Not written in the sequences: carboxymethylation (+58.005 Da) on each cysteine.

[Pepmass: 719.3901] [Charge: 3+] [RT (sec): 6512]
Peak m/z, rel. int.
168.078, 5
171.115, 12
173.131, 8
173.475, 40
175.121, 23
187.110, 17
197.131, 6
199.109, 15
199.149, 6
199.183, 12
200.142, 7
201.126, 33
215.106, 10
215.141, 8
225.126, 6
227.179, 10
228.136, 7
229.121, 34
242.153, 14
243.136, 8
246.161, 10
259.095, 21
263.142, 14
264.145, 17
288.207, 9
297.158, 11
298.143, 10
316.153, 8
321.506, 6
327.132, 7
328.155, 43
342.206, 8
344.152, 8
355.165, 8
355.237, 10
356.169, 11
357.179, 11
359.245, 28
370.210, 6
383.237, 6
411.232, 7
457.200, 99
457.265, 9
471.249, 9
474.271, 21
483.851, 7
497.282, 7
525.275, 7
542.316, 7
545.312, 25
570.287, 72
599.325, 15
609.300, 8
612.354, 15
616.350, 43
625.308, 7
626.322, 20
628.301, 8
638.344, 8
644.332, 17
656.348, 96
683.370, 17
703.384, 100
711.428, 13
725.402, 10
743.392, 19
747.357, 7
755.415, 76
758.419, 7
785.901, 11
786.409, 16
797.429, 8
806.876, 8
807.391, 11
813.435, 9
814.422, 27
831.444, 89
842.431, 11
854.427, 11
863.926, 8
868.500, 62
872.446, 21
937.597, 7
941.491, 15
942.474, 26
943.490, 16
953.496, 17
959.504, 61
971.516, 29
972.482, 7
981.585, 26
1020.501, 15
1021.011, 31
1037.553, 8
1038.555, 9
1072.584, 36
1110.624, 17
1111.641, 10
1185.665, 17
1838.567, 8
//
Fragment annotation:
175.121 y1 +R
246.161 y2 +A
359.245 y3 +I
474.271 y4 +D
545.312 y5 +A
616.350 y6 +A
703.384 y7 +S
831.444 y8 +Q
959.504 y9 +Q
1072.584 y10 +L
1185.665 y11 +I
229.121 b2 +VE
316.153 b3 +S
644.332 b6 +LSQ
743.392 b7 +V
872.446 b8 +E
971.516 b9 +V
599.325 y6-NH3
813.435 y8-H2O
814.422 y8-NH3
941.491 y9-H2O
942.474 y9-NH3
471.249 y9-H2O 2+
298.143 b3-H2O
411.232 b4-H2O
626.322 b6-H2O
725.402 b7-H2O
854.427 b8-H2O
953.496 b9-H2O
201.126 a2
342.206 int(EVI)
355.237 int(ILQ)
357.179 int(QVE)
370.210 int(LQQ)
Proposed sequence: VESLSQVEVILQQSAADIAR (99%)
Modifications: none | Bond coverage: 16 of 19 | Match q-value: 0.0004 | Order not shown by the fragments: V1-E2, L4-Q6

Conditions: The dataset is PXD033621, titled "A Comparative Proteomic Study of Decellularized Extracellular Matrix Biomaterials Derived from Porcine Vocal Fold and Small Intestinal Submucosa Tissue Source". The sample is from Sus scrofa. Recorded for this sample: material: small intestinal submucosa; treatment: decellularized (commercial). Protein cleavage by trypsin. Acquired on Orbitrap Fusion.